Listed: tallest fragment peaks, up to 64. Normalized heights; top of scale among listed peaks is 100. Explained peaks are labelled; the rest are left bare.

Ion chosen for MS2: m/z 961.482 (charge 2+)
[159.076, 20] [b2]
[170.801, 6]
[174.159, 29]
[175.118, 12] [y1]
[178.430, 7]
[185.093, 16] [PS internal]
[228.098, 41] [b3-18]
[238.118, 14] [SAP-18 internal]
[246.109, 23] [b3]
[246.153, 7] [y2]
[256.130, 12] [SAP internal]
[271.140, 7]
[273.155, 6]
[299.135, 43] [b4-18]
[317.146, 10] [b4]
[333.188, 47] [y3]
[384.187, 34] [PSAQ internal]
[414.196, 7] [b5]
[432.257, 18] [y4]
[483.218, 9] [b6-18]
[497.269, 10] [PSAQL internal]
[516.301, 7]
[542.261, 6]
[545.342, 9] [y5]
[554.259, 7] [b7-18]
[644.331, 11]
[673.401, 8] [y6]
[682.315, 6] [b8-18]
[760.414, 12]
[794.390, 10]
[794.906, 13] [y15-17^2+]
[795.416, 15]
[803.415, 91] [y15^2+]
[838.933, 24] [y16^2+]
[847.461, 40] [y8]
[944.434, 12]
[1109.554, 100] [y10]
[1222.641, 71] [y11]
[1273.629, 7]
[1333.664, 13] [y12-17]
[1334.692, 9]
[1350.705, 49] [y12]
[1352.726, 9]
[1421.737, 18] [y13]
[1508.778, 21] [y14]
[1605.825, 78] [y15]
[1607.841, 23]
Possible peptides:
#1 SASAPSAQLFDSSQLVSAR, probability 99%
Formula: C81H132N24O30; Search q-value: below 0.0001; Precursor neutral mass: 1920.949 Da; Order not shown by the fragments: S1-A2, F10-D11

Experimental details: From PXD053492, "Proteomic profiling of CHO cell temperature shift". The sample comes from Cricetulus griseus. The sample: strain: CHO-K1 (monoclonal antibody producing); material: cells; medium: SFM-II; treatment: 37 °C (no shift). Enzymatic digestion was performed using trypsin. Instrument = Orbitrap Eclipse; fragmentation = HCD.